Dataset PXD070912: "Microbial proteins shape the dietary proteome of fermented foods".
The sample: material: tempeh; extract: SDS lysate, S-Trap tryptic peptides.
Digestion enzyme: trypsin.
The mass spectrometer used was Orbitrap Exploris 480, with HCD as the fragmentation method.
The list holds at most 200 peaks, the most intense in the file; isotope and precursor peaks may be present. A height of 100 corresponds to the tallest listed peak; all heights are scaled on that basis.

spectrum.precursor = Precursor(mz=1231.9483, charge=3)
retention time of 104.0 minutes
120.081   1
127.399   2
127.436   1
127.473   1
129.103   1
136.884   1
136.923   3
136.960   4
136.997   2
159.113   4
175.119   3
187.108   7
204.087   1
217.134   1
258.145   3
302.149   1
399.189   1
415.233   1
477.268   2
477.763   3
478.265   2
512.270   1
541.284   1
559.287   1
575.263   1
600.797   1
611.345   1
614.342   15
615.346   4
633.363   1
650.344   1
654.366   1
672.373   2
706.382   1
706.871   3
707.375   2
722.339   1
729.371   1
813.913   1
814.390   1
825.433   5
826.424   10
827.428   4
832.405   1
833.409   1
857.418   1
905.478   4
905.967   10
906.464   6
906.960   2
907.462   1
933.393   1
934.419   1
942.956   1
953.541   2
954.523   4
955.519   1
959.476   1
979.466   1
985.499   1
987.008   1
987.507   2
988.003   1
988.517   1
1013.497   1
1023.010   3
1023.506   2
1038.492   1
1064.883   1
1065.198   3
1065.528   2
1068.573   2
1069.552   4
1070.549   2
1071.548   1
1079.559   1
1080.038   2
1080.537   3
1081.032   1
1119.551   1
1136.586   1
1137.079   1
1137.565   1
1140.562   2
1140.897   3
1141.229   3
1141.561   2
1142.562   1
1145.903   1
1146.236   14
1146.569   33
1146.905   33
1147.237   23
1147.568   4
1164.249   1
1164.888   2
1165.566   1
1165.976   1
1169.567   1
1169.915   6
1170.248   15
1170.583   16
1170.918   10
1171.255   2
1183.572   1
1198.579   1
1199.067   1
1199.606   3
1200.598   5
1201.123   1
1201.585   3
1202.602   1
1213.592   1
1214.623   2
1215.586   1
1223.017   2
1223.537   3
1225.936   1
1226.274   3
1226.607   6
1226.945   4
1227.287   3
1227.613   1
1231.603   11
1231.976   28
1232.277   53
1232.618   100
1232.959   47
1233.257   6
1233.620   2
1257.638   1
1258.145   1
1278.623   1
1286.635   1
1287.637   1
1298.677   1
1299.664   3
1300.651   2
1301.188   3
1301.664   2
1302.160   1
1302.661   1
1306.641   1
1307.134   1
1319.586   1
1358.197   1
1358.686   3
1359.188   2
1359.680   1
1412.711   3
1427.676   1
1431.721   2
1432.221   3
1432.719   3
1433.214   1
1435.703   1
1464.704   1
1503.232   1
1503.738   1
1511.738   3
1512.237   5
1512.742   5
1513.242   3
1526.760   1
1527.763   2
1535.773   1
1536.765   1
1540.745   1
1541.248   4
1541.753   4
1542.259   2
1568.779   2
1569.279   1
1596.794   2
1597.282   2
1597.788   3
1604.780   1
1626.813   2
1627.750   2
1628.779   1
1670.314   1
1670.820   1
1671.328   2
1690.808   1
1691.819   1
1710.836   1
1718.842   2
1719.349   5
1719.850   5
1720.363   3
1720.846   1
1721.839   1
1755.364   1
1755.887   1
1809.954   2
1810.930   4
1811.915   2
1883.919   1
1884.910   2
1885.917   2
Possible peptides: {"SVAPFGLC(+57.02)FNSNKINAYPSVDLVMDKPN(+0.98)GPVWR": 0.99}
Modified residues: carbamidomethylation on C8 and deamidation on N28
Chemical formula: C167H253N43O48S2
Calculated mass: 3692.8120 Da
Precursor error: +3.0 ppm
Explained intensity: 49%
Backbone bonds with an ion: 27 of 32
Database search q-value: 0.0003
Neutral mass: 3692.823 Da
Order not shown by the fragments: S1-V2, N12-K13, G29-W32
Peak labels: y1+ (175.119); y5+ (614.342); y6+ (729.371); y7+ (826.424); y8+ (954.523); y8++ (477.763); y9+ (1069.552); y10+ (1200.598); y10++ (600.797); y11+ (1299.664); y11++ (650.344); y12+ (1412.711); y12++ (706.871); y13+ (1527.763); y14+ (1626.813); y14++ (813.913); y15++ (857.418); y16+ (1810.930); y16++ (905.967); y17++ (987.507); y18++ (1023.010); y19++ (1080.038); y20++ (1136.586); y22++ (1257.638); y23++ (1301.188); y24++ (1358.197); y25++ (1431.721); y26++ (1511.738); y28++ (1596.794); y29++ (1670.314); y30++ (1718.842); y30+++ (1146.236); y31+++ (1169.915); b2+ (187.108); b3+ (258.145); b6+ (559.287); b7+ (672.373); b8+ (832.405); b9+ (979.466); b14+ (1535.773); b17+ (1883.919); b28++ (1540.745); y10-NH3+ (1183.572); y26-NH3++ (1503.232); b6-H2O+ (541.284); b7-H2O+ (654.366); b8-H2O+ (814.390); a2+ (159.113); parent-H2O+++ (1225.936); parent-NH3+++ (1226.274); int PFG (302.149); int PSVD (399.189); int VAPF (415.233); int PSVDL (512.270); int PFGLC(+57.02) (575.263); int PSVDLV (611.345); int PFGLC(+57.02)F (722.339); imm. F (120.081); y8++ M+1 (478.265); y5+ M+1 (615.346); y12++ M+1 (707.375); y7+ M+1 (827.428); y16++ M+1 (906.464); y16++ M+2 (906.960); y16++ M+3 (907.462); y8+ M+1 (955.519); y17++ M+1 (988.003); y18++ M+1 (1023.506); y9+ M+1 (1070.549); y9+ M+2 (1071.548); y19++ M+1 (1080.537); y19++ M+2 (1081.032); y20++ M+1 (1137.079); y30+++ M+1 (1146.569); y30+++ M+2 (1146.905); y30+++ M+3 (1147.237); y31+++ M+1 (1170.248); y31+++ M+2 (1170.583); y31+++ M+3 (1170.918); parent-NH3+++ M+1 (1226.607); parent-NH3+++ M+2 (1226.945); parent-NH3+++ M+3 (1227.287); y22++ M+1 (1258.145); y25++ M+1 (1432.221); y25++ M+2 (1432.719); y25++ M+3 (1433.214); y26-NH3++ M+1 (1503.738); y26++ M+1 (1512.237); y26++ M+2 (1512.742); y26++ M+3 (1513.242); b14+ M+1 (1536.765); b28++ M+1 (1541.248); b28++ M+2 (1541.753); b28++ M+3 (1542.259); y29++ M+1 (1670.820); y29++ M+2 (1671.328); y30++ M+1 (1719.349); y30++ M+2 (1719.850); y30++ M+3 (1720.363)